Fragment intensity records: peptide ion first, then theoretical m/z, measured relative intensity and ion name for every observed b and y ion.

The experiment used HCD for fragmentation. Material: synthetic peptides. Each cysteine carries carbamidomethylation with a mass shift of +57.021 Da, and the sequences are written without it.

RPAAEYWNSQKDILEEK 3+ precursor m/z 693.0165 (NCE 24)
147.113 39 y1
254.161 8 b2
276.155 100 y2
325.198 2 b3
396.235 5 b4
405.198 19 y3
437.714 10 b7²⁺
437.748 6 y7²⁺
494.735 19 b8²⁺
501.777 6 y8²⁺
518.282 16 y4
525.278 27 b5
538.251 20 b9²⁺
545.293 24 y9²⁺
602.314 21 y10²⁺
631.366 26 y5
666.328 6 b11²⁺
688.341 65 b6
695.354 10 y11²⁺
723.842 72 b12²⁺
746.393 35 y6
776.886 10 y12²⁺
780.384 28 b13²⁺
836.926 18 b14²⁺
901.447 65 b15²⁺
912.444 4 y15²⁺
960.971 16 y16²⁺
965.968 25 b16²⁺
988.464 17 b8
1002.547 9 y8
1075.496 9 b9
1089.579 14 y9
1203.554 21 b10

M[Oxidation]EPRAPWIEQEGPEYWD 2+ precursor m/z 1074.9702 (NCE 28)
277.085 14 b2
320.124 50 y2
483.187 32 y3
530.239 22 b4
601.276 86 b5
692.322 13 b11²⁺
698.329 11 b6
709.283 58 y5
720.832 24 b12²⁺
766.304 48 y6
833.880 66 b14²⁺
884.408 48 b7
895.347 15 y7
915.412 73 b15²⁺
936.931 26 y15²⁺
997.492 97 b8
1008.451 60 b16²⁺
1023.405 13 y8
1126.535 61 b9
1152.448 13 y9
1254.594 46 b10
1383.636 100 b11
1440.658 63 b12
1548.664 20 y12
1666.753 20 b14

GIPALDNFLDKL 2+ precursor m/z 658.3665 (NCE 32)
132.102 2 y1
171.113 4 b2
260.197 12 y2
268.166 2 b3
339.203 4 b4
375.224 8 y3
488.308 4 y4
573.314 100 y10²⁺
635.376 3 y5
749.419 8 y6
864.446 13 y7
977.530 22 y8
1048.567 17 y9
1145.620 19 y10

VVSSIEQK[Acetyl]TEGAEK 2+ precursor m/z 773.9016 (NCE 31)
147.113 9 y1
199.144 63 b2
276.155 9 y2
286.176 15 b3
347.193 7 y3
373.208 7 b4
404.214 32 y4
466.738 4 y8²⁺
486.292 4 b5
531.259 3 y9²⁺
533.257 21 y5
587.801 6 y10²⁺
615.335 3 b6
631.317 1 y11²⁺
634.304 52 y6
674.833 3 y12²⁺
724.367 1 y13²⁺
743.393 1 b7
804.410 40 y7
913.499 2 b8
932.468 39 y8
1061.511 100 y9
1174.595 23 y10
1261.627 27 y11
1348.659 83 y12
1447.728 2 y13

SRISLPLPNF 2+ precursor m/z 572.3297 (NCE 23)
166.086 4 y1
280.129 2 y2
327.700 3 b6²⁺
377.182 72 y3
384.242 2 b7²⁺
432.769 6 b8²⁺
444.257 1 b4
489.790 4 b9²⁺
557.341 17 b5
587.319 11 y5
654.393 1 b6
767.477 100 b7
978.573 4 b9

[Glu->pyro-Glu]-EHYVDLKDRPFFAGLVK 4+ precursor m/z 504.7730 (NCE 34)
147.113 43 y1
246.181 18 y2
249.098 100 b2
359.265 2 y3
412.162 62 b3
416.287 10 y4
426.584 5 y11³⁺
439.760 2 y8²⁺
464.278 46 y12³⁺
487.324 10 y5
502.621 4 y13³⁺
510.589 2 b12³⁺
511.230 18 b4
517.811 9 y9²⁺
534.268 2 b13³⁺
535.643 5 y14³⁺
553.276 5 b14³⁺
569.786 2 b9²⁺
575.324 50 y10²⁺
589.998 7 y15³⁺
626.257 63 b5
634.392 3 y6
639.372 41 y11²⁺
691.846 4 b11²⁺
695.914 4 y12²⁺
739.341 2 b6
753.427 9 y13²⁺
765.380 3 b12²⁺
800.899 2 b13²⁺
802.962 2 y14²⁺
829.410 20 b14²⁺
878.513 3 y8
885.952 4 b15²⁺